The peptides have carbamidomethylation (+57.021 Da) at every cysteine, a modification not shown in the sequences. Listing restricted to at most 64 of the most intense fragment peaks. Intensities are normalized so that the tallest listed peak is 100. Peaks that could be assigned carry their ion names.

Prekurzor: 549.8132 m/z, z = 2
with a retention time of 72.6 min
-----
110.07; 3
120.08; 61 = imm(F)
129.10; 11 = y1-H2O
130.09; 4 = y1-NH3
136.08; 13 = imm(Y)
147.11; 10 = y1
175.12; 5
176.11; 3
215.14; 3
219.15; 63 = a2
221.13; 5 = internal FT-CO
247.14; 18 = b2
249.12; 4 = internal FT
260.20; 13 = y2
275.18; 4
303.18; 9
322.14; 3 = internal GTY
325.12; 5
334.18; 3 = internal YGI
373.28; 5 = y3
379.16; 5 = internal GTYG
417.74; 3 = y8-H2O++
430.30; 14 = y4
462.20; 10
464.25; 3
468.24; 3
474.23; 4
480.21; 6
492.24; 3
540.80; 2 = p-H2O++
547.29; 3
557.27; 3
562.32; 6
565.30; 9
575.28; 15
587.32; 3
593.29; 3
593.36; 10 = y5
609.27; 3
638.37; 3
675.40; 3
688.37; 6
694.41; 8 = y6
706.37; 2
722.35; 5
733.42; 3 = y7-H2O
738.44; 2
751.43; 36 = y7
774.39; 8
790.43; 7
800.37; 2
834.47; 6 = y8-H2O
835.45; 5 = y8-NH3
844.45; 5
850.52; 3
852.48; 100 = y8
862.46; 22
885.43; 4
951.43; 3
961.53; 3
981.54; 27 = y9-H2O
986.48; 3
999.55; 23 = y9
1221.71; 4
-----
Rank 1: VFTGTYGILK (0.99)
Chemical formula: C53H83N11O14; Calculated monoisotopic mass: 1097.6121 Da; Matched intensity: 70%; Bonds covered: 9 of 9; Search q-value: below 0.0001

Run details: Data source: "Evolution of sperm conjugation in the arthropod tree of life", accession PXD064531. Experimental condition: organism: Cuerna striata; material: spermatostyles (pooled from several males); extract: SDS-PAGE gel slice, in-gel tryptic digest; fraction: gel slice 2. enzyme=trypsin. Mass spectrometer: Orbitrap Fusion Lumos.